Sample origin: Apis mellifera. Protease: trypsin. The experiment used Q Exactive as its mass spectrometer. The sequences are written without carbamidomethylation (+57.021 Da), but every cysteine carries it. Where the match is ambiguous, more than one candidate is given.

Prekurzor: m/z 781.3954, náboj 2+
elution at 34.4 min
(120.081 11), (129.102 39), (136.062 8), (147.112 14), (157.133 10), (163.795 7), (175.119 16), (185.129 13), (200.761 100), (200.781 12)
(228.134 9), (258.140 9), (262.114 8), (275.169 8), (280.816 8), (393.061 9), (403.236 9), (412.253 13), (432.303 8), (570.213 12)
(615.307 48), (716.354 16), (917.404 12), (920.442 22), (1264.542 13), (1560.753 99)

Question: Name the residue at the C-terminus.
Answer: The residue is lysine (K).

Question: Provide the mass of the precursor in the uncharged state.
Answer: It is 1560.776 Da, since (m/z − 1.00728) × 2 gives that value.

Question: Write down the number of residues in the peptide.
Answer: A total of 15 residues.

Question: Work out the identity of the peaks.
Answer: {"147.11": "y1 +K", "275.17": "y2 +Q", "615.31": "y5 +PDQ", "716.35": "y6 +T", "920.44": "y8 +GF", "185.13": "b2 +LA", "129.10": "y1-18", "258.14": "y2-17", "157.13": "a2", "120.08": "immonium F"}

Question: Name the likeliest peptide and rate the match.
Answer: LAIGTADGFTPDQQK [99%]

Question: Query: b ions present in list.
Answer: b2.